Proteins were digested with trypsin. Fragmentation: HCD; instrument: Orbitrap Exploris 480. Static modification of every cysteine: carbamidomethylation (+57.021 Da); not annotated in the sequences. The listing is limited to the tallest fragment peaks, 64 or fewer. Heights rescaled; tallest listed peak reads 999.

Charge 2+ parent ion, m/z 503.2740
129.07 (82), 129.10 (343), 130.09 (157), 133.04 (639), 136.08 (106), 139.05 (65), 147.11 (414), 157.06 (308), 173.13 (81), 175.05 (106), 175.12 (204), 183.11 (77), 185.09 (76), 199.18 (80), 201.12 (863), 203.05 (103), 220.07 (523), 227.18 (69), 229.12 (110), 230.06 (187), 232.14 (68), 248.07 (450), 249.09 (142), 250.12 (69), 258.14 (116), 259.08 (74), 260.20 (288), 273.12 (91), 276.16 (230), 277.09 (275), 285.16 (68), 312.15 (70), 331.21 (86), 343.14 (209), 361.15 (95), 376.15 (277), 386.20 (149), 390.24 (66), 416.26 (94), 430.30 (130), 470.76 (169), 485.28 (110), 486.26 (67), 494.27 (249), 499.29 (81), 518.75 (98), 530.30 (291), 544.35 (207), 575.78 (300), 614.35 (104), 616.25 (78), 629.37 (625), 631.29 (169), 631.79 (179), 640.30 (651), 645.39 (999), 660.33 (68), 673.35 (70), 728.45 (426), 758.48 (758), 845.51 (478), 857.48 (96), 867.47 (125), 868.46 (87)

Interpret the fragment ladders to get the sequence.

From precursor m/z 503.2740 and charge 2+, the neutral mass comes to 1004.533 Da.

y series, C-terminal residue first, counted from water plus a proton (19.018):
y1 147.11: +128.09 = K
y2 260.20: +113.09 = L/I
y4 430.30: +170.10 = a gap that may be A + V, or G + L/I (this step gives no order)
y5 544.35: +114.05 = N
y6 645.39: +101.04 = T
y7 758.48: +113.09 = L/I
y8 845.51: +87.03 = S
What remains between the final y ion and the whole peptide (MH+)? 160.03 = C(+57.02)

Starting from a proton (1.007), the b series reads from the N-terminus:
b2 248.07: +247.06 = a gap that may be C(+57.02) + S (this step gives no order)
b3 361.15: +113.08 = L/I

That gives CSLTN[170.10 Da]LK; these steps do not settle the rest. Read L as L or I.

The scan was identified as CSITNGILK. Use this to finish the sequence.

Gap 170.10 -> GI (170.106)
Its calculated mass is 1004.532 Da, and the precursor gives 1004.533.

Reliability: near certain, 99%
Peaks accounted for: [(147.11, "y1"), (260.20, "y2"), (430.30, "y4"), (544.35, "y5"), (645.39, "y6"), (758.48, "y7"), (845.51, "y8"), (248.07, "b2"), (361.15, "b3"), (129.10, "y1-H2O"), (130.09, "y1-NH3"), (230.06, "b2-H2O"), (343.14, "b3-H2O"), (616.25, "b6-NH3"), (133.04, "a1"), (220.07, "a2"), (494.27, "p-H2O++"), (173.13, "internal SI-CO"), (183.11, "internal SI-H2O"), (199.18, "internal IL-CO"), (201.12, "internal SI"), (227.18, "internal IL"), (273.12, "internal TNG"), (285.16, "internal NGI"), (386.20, "internal ITNG")]
Probable second peptide in the scan: M[Oxidation]EVVNALGR/2 at m/z 502.76, with y1 175.12, y2 232.14, b2 277.09, b3 376.15, y4 416.26, y5 530.30, y6 629.37, y7 728.45, y8 857.48